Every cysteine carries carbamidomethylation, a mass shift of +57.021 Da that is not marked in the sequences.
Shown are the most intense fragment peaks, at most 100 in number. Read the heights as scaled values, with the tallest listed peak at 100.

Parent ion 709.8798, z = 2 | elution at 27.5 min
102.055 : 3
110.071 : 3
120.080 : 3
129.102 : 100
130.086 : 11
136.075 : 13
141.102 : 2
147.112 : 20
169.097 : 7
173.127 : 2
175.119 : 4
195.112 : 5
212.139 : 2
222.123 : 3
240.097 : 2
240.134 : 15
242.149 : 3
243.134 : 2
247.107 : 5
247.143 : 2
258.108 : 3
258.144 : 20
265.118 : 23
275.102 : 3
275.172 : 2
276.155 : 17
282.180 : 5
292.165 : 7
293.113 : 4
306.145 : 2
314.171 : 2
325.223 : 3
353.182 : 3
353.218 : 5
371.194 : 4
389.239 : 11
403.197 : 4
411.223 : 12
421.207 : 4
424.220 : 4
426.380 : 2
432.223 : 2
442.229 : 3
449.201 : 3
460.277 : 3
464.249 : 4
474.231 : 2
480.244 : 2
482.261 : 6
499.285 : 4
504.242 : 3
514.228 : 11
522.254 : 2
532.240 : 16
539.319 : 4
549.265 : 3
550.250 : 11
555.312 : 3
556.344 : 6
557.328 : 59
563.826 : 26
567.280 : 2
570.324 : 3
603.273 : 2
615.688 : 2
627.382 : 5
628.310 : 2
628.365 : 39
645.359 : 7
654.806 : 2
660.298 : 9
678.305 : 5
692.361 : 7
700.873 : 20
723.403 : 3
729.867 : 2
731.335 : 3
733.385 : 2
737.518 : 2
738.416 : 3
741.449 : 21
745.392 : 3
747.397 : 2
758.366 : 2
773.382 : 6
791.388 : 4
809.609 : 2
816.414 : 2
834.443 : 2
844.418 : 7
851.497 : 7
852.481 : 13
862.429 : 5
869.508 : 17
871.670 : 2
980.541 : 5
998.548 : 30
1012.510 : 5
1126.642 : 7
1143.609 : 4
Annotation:
147.112  y1
276.155  y2
389.239  y3
460.277  y4
557.328  y5
628.365  y6
741.449  y7
869.508  y8
998.548  y9
1126.642  y10
563.826  y10^2+
645.359  y11^2+
293.113  b2
421.207  b3
550.250  b4
678.305  b5
791.388  b6
862.429  b7
480.244  b8^2+
1143.609  b10
129.102  y1-H2O
130.086  y1-NH3
258.144  y2-H2O
852.481  y8-NH3
980.541  y9-H2O
555.312  y10-NH3^2+
275.102  b2-H2O
403.197  b3-H2O
532.240  b4-H2O
660.298  b5-H2O
773.382  b6-H2O
844.418  b7-H2O
1012.510  b9-H2O
628.310  b11-NH3^2+
102.055  a1
265.118  a2
522.254  a4
700.873  prec-H2O^2+
141.102  internal AP-CO
169.097  internal AP
240.097  internal EQ-H2O
240.134  internal APA
242.149  internal QI
243.134  internal LQ[Deamidated]
258.108  internal EQ
282.180  internal IAP
292.165  internal YK
314.171  internal ALQ[Deamidated]
353.182  internal EQI-H2O
353.218  internal IAPA
371.194  internal EQI
411.223  internal PALQ[Deamidated]
442.229  internal EQIA
499.285  internal KEQI
549.265  internal YKEQ
136.075  immonium Y
Assignment: EYKEQIAPALQ[Deamidated]K
Conf.: 0.99
PTMs: deamidation on Q11; Elemental formula: C64H103N15O21; Calculated mass: 1417.7453 Da; Precursor mass error: -0.2 ppm; Cleavages seen: 11 of 11; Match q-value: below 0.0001; Protein match: Large ribosomal subunit protein uL5 (rplE, A0A0H5B2S4); Protein's organism: Prevotella intermedia; Residues whose order the peaks leave open: none

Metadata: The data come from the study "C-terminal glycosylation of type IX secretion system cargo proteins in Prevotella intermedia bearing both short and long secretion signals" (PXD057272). This sample is of Prevotella intermedia ATCC 25611 = DSM 20706 origin. Sample conditions: strain: ATCC 25611; medium: brain-heart infusion and tryptic soy broth with hemin, vitamin K and cysteine; time: 24 h growth. Digestion of the proteins employed trypsin. Instrument: Orbitrap Fusion Lumos.